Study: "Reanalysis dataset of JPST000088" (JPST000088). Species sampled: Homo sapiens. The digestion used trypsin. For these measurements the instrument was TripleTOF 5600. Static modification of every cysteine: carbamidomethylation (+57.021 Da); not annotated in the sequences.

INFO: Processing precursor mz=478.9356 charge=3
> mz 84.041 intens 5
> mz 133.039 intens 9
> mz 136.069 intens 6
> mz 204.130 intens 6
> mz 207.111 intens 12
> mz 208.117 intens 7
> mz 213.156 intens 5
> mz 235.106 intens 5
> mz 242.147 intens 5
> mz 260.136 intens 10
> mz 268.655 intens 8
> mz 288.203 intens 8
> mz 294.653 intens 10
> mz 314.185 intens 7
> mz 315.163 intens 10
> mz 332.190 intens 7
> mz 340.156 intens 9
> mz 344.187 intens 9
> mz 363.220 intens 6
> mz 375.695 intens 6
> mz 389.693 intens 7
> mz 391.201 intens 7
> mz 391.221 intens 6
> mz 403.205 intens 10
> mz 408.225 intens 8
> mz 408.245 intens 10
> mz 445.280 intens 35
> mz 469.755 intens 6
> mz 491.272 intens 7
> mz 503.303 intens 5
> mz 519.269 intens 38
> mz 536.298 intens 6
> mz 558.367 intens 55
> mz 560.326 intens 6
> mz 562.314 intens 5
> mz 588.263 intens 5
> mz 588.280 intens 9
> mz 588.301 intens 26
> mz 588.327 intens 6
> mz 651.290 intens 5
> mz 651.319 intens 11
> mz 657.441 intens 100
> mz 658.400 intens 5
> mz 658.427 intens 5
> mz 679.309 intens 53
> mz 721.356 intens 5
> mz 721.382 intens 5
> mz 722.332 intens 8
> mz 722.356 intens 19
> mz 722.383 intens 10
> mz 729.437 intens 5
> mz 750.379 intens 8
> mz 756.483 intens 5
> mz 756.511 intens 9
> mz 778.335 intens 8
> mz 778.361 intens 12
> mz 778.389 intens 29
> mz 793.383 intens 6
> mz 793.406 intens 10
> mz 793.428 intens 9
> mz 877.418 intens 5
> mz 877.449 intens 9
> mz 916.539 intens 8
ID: RAYQCVVLLQGK, probability 0.99
Monoisotopic mass: 1433.7813 Da; Matched intensity: 51%; Cleavages seen: 7 of 11; From protein: Arginine--tRNA ligase, cytoplasmic (RARS1, P54136); Residues: 289-300; Taxon: Homo sapiens; Observed mass: 1433.785 Da
Explained peaks:
- 657.44: y6
- 558.37: y5
- 679.31: b5
- 519.27: b4
- 445.28: y4
- 778.36: b6
- 260.14: b4^2
- 315.16: y3-NH3
- 877.45: b7
- 340.16: b5^2
- 756.51: y7
- 916.54: y8
- 750.38: a6
- 389.69: b6^2
- 332.19: y3
- 314.19: y3-H2O
- 363.22: a3
- 391.22: b3